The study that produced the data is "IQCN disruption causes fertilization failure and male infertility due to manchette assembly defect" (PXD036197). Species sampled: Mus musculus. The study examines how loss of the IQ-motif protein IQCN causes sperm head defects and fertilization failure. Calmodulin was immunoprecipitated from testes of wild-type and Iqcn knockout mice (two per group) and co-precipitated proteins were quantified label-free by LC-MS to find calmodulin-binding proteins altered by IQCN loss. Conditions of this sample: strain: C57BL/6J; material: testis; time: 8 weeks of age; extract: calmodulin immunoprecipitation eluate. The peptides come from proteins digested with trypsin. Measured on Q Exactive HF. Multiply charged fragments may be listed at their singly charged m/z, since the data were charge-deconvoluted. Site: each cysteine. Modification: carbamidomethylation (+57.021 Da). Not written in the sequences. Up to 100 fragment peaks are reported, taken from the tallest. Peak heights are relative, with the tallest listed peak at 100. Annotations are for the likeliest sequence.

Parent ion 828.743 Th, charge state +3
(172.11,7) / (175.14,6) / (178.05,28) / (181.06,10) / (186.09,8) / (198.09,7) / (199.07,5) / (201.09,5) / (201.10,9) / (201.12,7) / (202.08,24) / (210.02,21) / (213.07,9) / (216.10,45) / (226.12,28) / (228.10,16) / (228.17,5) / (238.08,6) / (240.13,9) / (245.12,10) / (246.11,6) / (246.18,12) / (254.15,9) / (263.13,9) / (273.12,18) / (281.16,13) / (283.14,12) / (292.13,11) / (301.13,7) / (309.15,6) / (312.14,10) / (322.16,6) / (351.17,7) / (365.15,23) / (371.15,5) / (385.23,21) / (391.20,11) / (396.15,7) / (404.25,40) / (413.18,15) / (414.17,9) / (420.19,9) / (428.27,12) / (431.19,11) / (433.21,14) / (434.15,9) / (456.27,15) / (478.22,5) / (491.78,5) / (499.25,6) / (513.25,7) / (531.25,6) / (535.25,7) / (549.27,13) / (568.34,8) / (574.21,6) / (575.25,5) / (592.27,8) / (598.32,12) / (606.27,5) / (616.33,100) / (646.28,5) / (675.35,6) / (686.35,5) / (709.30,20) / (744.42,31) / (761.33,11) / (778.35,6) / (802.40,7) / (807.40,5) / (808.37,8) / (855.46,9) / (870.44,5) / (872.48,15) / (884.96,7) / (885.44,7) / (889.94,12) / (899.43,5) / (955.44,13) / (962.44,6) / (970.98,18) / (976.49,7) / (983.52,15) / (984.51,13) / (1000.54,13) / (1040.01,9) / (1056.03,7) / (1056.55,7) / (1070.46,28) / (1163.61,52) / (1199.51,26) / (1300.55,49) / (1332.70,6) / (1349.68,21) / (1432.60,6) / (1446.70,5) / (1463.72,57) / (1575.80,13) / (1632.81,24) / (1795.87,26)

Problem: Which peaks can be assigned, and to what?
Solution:
y2 +VK	246.18
y4 +GT	404.25
y6 +PD	616.33
y7 +K	744.42
y8 +Q	872.48
y9 +Q	1000.54
y10 +Y	1163.61
y11 +W	1349.68
y11^2+	675.35
y12 +N	1463.72
y14^2+ +YL	870.44
y16^2+ +SN	970.98
y18^2+ +GI	1056.03
b3 +SAS	246.11
b5 +QG	431.19
y2-18	228.17
y6-18	598.32
y8-17	855.46
y9-17	983.52
y9-18^2+	491.78
y12-17	1446.70
b3-18	228.10
b5-18	413.18
b5-17	414.17
SQG internal	273.12
SNY internal	365.15
PDGT internal	371.15
NYL internal	391.20
YQQ internal	420.19
WYQQ internal	606.27

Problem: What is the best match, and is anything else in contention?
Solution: SASQGISNYLNWYQQKPDGTVK - 0.99

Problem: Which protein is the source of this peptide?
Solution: Ig-like domain-containing protein (I6L991), residues 44 to 65 (shared; other genes: 1).

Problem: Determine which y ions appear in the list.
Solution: y2, y4, y6, y7, y8, y9, y10, y11, y12, y14, y16 and y18.

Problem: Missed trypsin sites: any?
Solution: No.